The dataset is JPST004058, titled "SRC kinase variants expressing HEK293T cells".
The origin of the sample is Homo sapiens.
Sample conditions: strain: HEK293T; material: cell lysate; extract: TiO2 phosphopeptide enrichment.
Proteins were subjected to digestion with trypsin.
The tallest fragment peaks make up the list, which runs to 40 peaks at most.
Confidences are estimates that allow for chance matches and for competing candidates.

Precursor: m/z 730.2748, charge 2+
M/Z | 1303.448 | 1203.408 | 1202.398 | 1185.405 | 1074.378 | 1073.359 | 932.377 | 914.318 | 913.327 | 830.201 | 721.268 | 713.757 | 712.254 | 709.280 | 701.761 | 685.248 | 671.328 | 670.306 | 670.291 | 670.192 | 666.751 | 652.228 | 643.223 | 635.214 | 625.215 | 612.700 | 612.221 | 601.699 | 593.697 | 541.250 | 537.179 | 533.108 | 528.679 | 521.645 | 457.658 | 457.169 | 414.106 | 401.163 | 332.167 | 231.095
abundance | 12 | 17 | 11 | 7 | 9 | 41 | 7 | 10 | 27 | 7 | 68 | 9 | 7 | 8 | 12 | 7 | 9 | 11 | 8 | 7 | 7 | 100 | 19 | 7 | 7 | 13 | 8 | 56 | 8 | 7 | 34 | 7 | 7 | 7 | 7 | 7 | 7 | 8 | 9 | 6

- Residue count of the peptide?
  A total of 11 residues.

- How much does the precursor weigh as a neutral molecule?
  Result 1458.535 Da; calc: (m/z − 1.00728) × 2.

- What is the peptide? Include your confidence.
  1. GVTEC[Carbamidomethyl]Y[Phospho]EC[Carbamidomethyl]HPK (99%)

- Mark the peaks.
  internal TE (231.095), y6(2+) (457.169), internal EC[Carbamidomethyl]Y[Phospho] (533.108), y7(2+) (537.179), y4 (541.250), y8(2+) (601.699), y9-H2O(2+) (643.223), y9(2+) (652.228), y5 (670.291), y10(2+) (701.761), prec-H2O(2+) (721.268), y6 (913.327), y7 (1073.359), y8 (1202.398), y9 (1303.448)

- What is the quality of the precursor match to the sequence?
  Calculated m/z: 730.2727; error: +2.8 ppm.

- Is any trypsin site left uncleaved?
  No missed cleavages.

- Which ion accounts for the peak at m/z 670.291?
  Ion y5 is the peak at m/z 670.291: the last 5 residues (ECHPK), charge 1+.